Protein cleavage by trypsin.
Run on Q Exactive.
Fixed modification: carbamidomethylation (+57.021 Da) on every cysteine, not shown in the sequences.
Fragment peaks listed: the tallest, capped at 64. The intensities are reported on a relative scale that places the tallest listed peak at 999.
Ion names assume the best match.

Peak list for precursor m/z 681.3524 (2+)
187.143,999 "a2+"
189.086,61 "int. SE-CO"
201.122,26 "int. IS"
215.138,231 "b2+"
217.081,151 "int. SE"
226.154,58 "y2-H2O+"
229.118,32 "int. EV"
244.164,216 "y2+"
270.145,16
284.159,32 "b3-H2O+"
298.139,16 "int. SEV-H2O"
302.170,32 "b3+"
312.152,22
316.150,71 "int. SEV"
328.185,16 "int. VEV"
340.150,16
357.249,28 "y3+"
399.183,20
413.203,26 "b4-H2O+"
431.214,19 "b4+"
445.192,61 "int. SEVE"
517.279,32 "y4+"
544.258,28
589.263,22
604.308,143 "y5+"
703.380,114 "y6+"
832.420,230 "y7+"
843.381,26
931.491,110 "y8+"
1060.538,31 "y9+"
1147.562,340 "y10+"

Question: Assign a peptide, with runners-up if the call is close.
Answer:
#1 TISEVEVSCLPK, 99%